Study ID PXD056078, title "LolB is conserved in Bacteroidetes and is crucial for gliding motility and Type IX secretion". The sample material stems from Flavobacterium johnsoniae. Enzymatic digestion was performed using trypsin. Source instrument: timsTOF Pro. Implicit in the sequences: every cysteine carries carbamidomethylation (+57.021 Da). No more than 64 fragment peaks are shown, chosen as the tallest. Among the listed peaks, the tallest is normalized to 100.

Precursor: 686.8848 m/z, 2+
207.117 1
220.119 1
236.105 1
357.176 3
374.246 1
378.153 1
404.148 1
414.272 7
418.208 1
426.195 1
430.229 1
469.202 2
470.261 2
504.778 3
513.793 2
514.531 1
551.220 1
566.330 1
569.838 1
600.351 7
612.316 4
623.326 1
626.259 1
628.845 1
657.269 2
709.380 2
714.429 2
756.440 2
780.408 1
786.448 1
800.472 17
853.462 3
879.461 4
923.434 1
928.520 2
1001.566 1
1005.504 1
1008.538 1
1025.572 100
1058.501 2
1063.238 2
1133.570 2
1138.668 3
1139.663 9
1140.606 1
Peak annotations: y9 = 1025.57 | y7 = 800.47 | y4 = 414.27 | y5 = 600.35 | int(PQSLW) = 612.32 | y10 = 1138.67 | y9-NH3++ = 504.78 | y8 = 928.52 | y10++ = 569.84 | y9-NH3 = 1008.54
Putative peptide: AYIPQSLWPAVK (99%)
Modifications: none | Theoretical neutral mass: 1371.7551 Da | Precursor mass error: -0.0 ppm | Intensity explained: 70% | Cleavages seen: 6 of 11 | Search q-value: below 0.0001 | Observed mass: 1371.755 Da